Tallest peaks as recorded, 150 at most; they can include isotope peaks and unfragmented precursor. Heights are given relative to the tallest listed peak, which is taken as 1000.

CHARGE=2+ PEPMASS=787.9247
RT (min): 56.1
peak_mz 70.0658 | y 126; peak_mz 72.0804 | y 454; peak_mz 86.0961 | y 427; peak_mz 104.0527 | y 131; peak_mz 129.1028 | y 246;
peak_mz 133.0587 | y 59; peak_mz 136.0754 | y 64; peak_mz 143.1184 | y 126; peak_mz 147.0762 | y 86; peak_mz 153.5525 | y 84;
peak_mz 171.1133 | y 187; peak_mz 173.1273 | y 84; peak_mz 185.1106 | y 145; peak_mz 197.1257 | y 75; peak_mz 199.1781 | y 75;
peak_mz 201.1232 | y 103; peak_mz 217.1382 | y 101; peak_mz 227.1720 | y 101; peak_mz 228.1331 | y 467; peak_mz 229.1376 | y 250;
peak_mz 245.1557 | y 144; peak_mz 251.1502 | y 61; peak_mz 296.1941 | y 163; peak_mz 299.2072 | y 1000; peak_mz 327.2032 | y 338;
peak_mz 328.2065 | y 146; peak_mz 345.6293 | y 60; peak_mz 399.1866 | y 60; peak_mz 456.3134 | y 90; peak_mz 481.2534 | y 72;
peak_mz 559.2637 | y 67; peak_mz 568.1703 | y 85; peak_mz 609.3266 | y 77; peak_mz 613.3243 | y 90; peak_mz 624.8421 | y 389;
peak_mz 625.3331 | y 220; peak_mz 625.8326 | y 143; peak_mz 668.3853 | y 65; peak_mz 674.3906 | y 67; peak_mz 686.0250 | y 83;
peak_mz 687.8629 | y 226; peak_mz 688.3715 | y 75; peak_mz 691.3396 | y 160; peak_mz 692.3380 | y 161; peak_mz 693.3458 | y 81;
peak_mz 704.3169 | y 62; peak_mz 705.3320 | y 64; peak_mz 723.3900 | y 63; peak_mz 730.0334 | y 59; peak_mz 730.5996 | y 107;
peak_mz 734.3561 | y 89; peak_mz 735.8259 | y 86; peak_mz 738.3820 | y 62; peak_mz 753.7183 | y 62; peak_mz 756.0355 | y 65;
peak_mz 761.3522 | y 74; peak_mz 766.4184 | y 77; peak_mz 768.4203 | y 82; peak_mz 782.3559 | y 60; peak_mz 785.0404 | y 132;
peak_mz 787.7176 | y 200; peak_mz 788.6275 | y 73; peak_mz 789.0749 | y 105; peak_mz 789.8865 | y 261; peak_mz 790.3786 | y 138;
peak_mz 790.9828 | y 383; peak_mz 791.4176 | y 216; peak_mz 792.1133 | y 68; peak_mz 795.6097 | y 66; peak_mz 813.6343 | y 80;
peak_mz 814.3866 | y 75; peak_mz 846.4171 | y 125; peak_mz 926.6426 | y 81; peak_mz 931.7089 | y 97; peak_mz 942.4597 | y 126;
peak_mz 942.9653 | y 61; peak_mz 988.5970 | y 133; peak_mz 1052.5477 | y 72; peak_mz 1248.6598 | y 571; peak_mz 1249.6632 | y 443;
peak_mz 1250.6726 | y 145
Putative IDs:
1) GIGVPVVTNYEIWK (prob. 90%)
Mods: none; Molecular formula: C75H115N17O20; Monoisotopic mass: 1573.8504 Da; Precursor mass error: -9.9 ppm; Intensity explained: 43%; Protein match: Tat pathway signal sequence domain protein (MEALZ_2282, G4SU57); Position in protein: 249-262; Protein's organism: Methylotuvimicrobium alcaliphilum
What each peak is: 70.0658 -> immonium P, 72.0804 -> immonium V, 86.0961 -> immonium L/I, 129.1028 -> y1-H2O, 136.0754 -> immonium Y, 143.1184 -> a2, 171.1133 -> b2, 228.1331 -> b3, 299.2072 -> a4, 327.2032 -> b4, 328.2065 -> b4 13C, 624.8421 -> y10++, 738.3820 -> y5, 1052.5477 -> y8, 1248.6598 -> y10, 1249.6632 -> y10 13C, 1250.6726 -> y10 13C2

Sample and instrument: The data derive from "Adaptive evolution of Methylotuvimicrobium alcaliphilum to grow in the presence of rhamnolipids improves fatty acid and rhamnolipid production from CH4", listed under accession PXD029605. Source organism: Methylotuvimicrobium alcaliphilum 20Z. Experimental condition: material: cells; medium: Pi medium with methane. The peptides result from digestion with trypsin. Data acquired on 6550 iFunnel Q-TOF LC/MS.